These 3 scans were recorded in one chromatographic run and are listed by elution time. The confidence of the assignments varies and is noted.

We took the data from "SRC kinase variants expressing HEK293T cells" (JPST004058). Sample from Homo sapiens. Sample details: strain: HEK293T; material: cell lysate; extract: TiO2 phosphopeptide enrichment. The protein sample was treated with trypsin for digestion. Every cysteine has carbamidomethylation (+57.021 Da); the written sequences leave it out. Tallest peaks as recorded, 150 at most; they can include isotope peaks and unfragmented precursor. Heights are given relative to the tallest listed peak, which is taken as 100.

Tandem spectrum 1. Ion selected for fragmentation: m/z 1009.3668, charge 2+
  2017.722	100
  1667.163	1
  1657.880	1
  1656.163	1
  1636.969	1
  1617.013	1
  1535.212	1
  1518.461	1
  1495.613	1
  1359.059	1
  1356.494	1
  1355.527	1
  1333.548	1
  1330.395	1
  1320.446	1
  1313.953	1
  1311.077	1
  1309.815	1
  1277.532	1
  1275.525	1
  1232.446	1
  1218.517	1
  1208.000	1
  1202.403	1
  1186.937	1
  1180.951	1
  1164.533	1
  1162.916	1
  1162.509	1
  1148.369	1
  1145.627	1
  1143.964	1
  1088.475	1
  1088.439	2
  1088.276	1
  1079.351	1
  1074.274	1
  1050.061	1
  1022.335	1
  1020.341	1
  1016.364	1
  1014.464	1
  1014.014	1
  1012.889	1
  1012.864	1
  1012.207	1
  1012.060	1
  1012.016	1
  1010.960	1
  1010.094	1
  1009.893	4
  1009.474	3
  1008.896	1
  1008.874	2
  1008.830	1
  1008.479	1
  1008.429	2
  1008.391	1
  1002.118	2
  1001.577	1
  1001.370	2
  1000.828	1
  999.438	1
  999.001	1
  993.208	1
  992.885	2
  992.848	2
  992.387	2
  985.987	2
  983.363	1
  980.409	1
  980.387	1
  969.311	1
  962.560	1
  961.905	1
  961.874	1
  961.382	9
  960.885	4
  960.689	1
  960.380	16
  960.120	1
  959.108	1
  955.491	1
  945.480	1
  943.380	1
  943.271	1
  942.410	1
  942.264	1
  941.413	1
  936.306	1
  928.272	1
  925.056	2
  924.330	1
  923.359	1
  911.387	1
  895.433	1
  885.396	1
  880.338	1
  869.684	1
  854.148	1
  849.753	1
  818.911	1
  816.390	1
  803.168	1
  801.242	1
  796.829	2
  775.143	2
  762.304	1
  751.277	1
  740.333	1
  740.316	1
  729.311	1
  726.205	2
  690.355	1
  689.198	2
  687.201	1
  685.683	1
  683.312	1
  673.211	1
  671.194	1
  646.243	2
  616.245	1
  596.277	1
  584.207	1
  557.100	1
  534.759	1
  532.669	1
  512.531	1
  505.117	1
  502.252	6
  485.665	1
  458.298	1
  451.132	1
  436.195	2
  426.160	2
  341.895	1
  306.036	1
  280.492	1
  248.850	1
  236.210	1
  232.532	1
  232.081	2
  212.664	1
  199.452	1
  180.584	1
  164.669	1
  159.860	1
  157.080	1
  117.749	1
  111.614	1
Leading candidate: GHTAS[Phospho]ES[Phospho]DEQQWPEEK [30%] or GHT[Phospho]ASES[Phospho]DEQQWPEEK [25%]
The peaks do not settle the modification site.
Ions assigned under the best match: 436.195 [b5-98] | 502.252 [y4] | 816.390 [y6] | 936.306 [b15^2+] | 960.380 [parent-98^2+] | 960.885 [parent-98^2+ isotope] | 961.382 [parent-98^2+ 2nd isotope] | 1074.274 [b9] | 1232.446 [b11-98] | 1330.395 [b11] | 1355.527 [y10] | 2017.722 [parent]

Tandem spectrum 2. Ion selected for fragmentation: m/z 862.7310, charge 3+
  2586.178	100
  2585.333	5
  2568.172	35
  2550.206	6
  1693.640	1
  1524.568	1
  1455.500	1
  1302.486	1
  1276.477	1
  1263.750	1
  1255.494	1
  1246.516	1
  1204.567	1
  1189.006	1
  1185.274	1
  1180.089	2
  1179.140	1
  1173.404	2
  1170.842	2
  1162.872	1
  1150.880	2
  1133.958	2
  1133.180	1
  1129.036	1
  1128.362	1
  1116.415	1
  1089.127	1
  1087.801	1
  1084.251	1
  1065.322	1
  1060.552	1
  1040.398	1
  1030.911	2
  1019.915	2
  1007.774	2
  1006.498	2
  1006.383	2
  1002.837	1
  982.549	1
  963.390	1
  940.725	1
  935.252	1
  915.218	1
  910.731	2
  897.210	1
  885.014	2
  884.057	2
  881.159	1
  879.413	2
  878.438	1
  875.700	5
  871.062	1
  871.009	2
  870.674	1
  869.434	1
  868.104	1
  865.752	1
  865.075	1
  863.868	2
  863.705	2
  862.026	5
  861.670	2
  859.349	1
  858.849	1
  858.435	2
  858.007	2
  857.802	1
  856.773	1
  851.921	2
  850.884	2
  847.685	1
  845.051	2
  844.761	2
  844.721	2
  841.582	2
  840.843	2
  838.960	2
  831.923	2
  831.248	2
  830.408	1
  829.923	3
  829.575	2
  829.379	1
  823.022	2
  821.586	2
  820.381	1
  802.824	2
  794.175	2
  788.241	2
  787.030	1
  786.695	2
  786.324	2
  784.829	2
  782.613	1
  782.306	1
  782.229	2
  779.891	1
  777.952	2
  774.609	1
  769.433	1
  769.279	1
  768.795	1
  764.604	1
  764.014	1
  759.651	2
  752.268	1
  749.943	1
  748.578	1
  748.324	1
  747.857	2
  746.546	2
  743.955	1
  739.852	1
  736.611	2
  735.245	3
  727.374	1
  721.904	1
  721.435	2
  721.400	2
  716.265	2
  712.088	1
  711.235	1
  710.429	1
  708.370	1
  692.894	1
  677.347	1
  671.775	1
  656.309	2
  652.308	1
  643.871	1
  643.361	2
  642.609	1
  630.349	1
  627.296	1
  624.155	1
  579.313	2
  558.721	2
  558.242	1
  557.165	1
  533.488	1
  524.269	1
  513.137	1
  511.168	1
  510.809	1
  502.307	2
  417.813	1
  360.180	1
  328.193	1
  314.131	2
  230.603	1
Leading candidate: ETTY[Phospho]Y[Phospho]DVLGVKPNATQEELKK [70%] or ET[Phospho]TYY[Phospho]DVLGVKPNATQEELKK [10%] or ETT[Phospho]YY[Phospho]DVLGVKPNATQEELKK [5%]
The peaks do not settle the modification site.
Protein: DnaJ homolog subfamily A member 1 (DNAJA1, P31689)
Ions assigned under the best match: 314.131 [b3-18] | 557.165 [b4-18] | 579.313 [y10^2+] | 643.361 [y11^2+] | 692.894 [y12^2+] | 721.400 [y13^2+] | 721.904 [y13^2+ isotope] | 769.433 [y14-17^2+] | 777.952 [y14^2+] | 915.218 [b6-18] | 1006.498 [y17^2+] | 1060.552 [y9] | 2586.178 [parent]

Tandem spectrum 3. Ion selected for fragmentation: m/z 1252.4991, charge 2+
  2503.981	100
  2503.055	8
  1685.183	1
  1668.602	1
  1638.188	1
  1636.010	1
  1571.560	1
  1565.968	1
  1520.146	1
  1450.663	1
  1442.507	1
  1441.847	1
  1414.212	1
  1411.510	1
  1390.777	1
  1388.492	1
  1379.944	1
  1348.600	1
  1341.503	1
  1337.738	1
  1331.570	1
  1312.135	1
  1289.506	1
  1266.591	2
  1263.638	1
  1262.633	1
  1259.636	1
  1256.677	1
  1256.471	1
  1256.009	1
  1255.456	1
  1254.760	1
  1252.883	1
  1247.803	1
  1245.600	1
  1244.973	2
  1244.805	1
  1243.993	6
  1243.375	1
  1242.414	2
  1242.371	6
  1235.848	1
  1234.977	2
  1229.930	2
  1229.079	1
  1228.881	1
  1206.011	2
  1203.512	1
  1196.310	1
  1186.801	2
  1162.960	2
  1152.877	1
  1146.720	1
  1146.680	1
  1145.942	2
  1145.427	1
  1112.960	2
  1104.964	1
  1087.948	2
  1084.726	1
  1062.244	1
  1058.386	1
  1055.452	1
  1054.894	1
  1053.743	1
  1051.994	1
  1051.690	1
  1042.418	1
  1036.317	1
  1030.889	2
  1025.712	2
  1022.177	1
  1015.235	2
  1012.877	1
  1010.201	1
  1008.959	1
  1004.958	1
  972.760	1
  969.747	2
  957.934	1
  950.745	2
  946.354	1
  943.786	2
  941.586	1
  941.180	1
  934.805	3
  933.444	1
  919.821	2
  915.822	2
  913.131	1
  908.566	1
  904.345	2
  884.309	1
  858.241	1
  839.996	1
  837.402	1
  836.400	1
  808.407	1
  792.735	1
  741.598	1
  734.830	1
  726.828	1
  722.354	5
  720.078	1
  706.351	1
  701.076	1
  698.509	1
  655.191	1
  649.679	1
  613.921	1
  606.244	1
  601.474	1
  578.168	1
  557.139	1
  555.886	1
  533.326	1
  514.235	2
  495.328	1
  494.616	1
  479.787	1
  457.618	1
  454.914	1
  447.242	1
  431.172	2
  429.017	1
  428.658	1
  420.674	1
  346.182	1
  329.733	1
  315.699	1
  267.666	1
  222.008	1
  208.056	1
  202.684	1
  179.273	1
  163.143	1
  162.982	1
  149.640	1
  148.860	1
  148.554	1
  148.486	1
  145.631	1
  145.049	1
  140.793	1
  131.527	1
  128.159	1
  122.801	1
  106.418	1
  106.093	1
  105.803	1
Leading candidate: TIMVNYNPETVSTDY[Phospho]DMCDR [70%] or TIMVNYNPETVS[Phospho]TDYDMCDR [10%] or TIMVNYNPETVST[Phospho]DYDMCDR [5%]
The peaks do not settle the modification site.
Protein: Multifunctional protein CAD (CAD, P27708)
Ions assigned under the best match: 346.182 [b3] | 722.354 [b6] | 808.407 [a7] | 836.400 [b7] | 837.402 [b7 isotope] | 933.444 [b8] | 1145.427 [y18^2+] | 1203.512 [parent-98^2+] | 1242.371 [y9] | 1243.375 [y9 isotope] | 1243.993 [parent-17^2+] | 1245.600 [b11-17] | 1442.507 [y11] | 1450.663 [b13] | 1571.560 [y12] | 1668.602 [y13] | 2503.981 [parent]